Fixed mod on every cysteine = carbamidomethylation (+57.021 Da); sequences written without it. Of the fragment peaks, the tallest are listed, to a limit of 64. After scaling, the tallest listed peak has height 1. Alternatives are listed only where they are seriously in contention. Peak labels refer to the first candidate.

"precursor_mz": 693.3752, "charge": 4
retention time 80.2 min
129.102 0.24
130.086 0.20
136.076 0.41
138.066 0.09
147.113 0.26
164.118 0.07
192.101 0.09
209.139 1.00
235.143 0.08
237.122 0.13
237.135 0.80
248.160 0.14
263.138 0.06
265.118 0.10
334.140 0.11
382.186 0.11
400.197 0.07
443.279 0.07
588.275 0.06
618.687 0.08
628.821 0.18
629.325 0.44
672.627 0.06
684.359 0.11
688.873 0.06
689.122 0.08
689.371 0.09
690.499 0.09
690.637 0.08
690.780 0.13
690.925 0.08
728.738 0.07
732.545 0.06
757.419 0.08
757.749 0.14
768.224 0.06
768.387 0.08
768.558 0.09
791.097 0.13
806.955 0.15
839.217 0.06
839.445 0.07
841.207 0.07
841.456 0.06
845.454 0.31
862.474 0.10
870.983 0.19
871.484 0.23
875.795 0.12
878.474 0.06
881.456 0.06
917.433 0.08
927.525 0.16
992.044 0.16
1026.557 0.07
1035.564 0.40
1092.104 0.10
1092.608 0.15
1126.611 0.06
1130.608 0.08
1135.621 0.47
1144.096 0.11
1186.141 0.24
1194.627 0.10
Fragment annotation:
  147.113 y1
  248.160 y2
  443.279 y8^2+
  806.955 y14^2+
  870.983 y15^2+
  927.525 y16^2+
  618.687 y16^3+
  992.044 y17^2+
  1035.564 y18^2+
  1092.104 y19^2+
  1135.621 y20^2+
  757.419 y20^3+
  1186.141 y21^2+
  791.097 y21^3+
  845.454 y22^3+
  878.474 y23^3+
  237.135 b2
  400.197 b3
  588.275 b5
  917.433 b8
  129.102 y1-H2O
  130.086 y1-NH3
  862.474 y15-NH3^2+
  1026.557 y18-H2O^2+
  1126.611 y20-H2O^2+
  382.186 b3-H2O
  209.139 a2
  688.873 parent-H2O^4+
  689.122 parent-NH3^4+
  235.143 VY-CO internal
  237.122 YT-CO internal
  263.138 VY internal
  265.118 YT internal
  136.076 imm(Y)
  689.371 parent-NH3^4+ iso1
  757.749 y20^3+ iso1
  871.484 y15^2+ iso1
  1092.608 y19^2+ iso1
Suggested sequence: HVYTSLSEIQAERELEIARSPLTK [0.99]
Modified residues: none
Theoretical neutral mass: 2769.4661 Da
Explained intensity: 74%
Bond coverage: 13 of 23
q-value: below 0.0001
From protein: Striatin-interacting protein 1 (LOC113500551, A0A7E5W910)
Position in protein: 453-476
Taxon: Trichoplusia ni

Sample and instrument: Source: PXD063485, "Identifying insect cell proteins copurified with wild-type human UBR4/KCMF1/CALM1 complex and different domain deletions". Sample source (organism): Trichoplusia ni. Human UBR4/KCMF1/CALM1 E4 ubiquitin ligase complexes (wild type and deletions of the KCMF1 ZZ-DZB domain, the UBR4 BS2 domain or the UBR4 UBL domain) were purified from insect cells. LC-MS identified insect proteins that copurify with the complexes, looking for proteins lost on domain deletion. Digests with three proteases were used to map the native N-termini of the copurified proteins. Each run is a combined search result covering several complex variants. Sample details: strain: High Five cells; material: purified recombinant human UBR4/KCMF1/CALM1 complex with copurified insect proteins; extract: HisTrap affinity and size-exclusion purification. Digest: trypsin. The fragmentation method was HCD, and the measurements were made on Orbitrap Exploris 480.